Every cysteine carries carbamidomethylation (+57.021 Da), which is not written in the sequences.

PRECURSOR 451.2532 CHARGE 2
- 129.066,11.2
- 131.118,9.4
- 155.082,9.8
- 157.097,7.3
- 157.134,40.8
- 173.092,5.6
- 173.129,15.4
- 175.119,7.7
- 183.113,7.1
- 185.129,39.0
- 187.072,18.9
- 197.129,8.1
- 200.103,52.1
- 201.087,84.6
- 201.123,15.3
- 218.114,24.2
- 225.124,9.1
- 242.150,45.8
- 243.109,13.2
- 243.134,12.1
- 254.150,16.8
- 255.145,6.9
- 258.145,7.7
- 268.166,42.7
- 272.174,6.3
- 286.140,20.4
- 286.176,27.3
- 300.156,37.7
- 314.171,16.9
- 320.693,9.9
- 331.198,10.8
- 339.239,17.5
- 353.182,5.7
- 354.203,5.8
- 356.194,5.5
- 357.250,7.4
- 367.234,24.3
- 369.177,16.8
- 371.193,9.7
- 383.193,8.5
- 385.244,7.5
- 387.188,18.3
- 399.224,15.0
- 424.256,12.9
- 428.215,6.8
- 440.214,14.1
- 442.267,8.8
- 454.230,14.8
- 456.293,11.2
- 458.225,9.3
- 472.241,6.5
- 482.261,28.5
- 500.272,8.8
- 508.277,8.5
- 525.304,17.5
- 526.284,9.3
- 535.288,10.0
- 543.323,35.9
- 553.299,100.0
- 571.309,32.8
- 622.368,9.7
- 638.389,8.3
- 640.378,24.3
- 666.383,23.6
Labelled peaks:
y2 +QA: 218.11
y3 +L: 331.20
b2 +LA: 185.13
b3 +T: 286.18
b4 +V: 385.24
b5 +G: 442.27
b6 +E: 571.31
y2-18: 200.10
y2-17: 201.09
y3-17: 314.17
b3-18: 268.17
b4-18: 367.23
b5-18: 424.26
b6-18: 553.30
b7-18: 666.38
a2: 157.13
a4: 357.25
internal AT-18: 155.08
internal VG: 157.10
internal AT: 173.09
internal TV-28: 173.13
internal TV-18: 183.11
internal GE: 187.07
internal TV: 201.12
internal EL-18: 225.12
internal LQ: 242.15
internal EL: 243.13
internal TVG: 258.15
internal VGE: 286.14
internal GEL: 300.16
internal ELQ-18: 353.18
internal ELQ: 371.19
internal TVGE: 387.19
internal VGEL: 399.22
internal GELQ: 428.22
Candidate: LATVGELQA
Certainty: 99%
Also possible: n/a
Modifications: none
Formula: C39H68N10O14
Error: +0.2 ppm
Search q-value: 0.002
Protein's organism: Homo sapiens
Neutral mass: 900.492 Da

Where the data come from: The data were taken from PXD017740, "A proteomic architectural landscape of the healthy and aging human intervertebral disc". Origin (species): Homo sapiens. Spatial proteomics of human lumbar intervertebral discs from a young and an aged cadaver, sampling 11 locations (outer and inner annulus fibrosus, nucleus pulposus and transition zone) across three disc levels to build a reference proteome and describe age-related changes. Recorded for this sample: material: intervertebral disc; extract: 4M guanidine hydrochloride extract, tryptic peptides; fraction: high pH reversed-phase fraction 2. The peptides result from digestion with trypsin. Peptides were fragmented with HCD and the spectra were recorded on Orbitrap Fusion Lumos.